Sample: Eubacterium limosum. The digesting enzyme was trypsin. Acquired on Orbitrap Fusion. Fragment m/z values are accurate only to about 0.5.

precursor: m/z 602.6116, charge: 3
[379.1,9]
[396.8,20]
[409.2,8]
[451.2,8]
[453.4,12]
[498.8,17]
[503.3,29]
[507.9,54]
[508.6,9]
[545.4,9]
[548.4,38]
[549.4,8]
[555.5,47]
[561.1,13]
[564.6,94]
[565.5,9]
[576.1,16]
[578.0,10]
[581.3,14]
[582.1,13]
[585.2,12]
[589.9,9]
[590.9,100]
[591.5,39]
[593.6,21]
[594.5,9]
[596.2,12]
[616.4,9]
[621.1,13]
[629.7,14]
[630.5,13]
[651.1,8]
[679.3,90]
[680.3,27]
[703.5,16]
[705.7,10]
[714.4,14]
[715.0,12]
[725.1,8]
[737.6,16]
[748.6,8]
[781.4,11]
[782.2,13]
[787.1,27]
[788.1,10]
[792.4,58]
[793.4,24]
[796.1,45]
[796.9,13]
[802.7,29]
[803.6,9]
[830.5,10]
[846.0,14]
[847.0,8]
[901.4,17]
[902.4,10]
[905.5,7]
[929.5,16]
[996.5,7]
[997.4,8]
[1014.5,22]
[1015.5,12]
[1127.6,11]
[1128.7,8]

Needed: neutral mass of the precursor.
From (m/z − 1.00728) × 3 we get 1804.813 Da.

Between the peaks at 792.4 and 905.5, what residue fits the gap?
They sit 113.1 apart, and that matches leucine or isoleucine (L/I) (residue mass 113.1).

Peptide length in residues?
16 residues.

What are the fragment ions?
m/z 548.4: y(5)
m/z 679.3: y(6)
m/z 792.4: y(7)
m/z 396.8: y(7)++
m/z 905.5: y(8)
m/z 453.4: y(8)++
m/z 714.4: y(13)++
m/z 796.1: y(14)++
m/z 379.1: b(3)
m/z 901.4: b(8)
m/z 451.2: b(8)++
m/z 1014.5: b(9)
m/z 507.9: b(9)++
m/z 1127.6: b(10)
m/z 564.6: b(10)++
m/z 629.7: b(11)++
m/z 737.6: b(13)++
m/z 830.5: b(15)++
m/z 996.5: b(9)-H2O
m/z 997.4: b(9)-NH3
m/z 555.5: b(10)-H2O++
m/z 549.4: y(5) isotope
m/z 680.3: y(6) isotope
m/z 793.4: y(7) isotope
m/z 902.4: b(8) isotope
m/z 1015.5: b(9) isotope
m/z 1128.7: b(10) isotope

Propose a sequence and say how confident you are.
NTYGTGC(+57.02)FLLMNTGEK
Match confidence: very strong